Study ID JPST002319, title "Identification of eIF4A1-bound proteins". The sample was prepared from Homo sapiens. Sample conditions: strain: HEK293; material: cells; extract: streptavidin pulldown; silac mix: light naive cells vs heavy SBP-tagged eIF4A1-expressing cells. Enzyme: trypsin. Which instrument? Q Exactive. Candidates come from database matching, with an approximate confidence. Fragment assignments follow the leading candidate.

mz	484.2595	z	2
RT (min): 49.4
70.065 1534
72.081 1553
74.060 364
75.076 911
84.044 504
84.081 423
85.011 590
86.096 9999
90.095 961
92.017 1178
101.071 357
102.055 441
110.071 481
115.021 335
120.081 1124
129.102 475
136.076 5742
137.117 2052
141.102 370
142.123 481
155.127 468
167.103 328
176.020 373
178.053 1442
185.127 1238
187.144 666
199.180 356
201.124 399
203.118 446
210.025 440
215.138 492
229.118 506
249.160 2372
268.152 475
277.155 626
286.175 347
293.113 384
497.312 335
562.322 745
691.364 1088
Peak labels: 74.06 [imm T] | 84.04 [imm E-H2O] | 86.10 [imm L/I] | 102.06 [imm E] | 136.08 [imm Y] | 185.13 [y1] | 187.14 [int IT-CO] | 215.14 [int IT] | 249.16 [a2] | 277.16 [b2] | 286.18 [y2] | 293.11 [int YE] | 562.32 [y4] | 691.36 [y5]
Top candidate: LYEYITR(+10.01) (uncertain, 45%)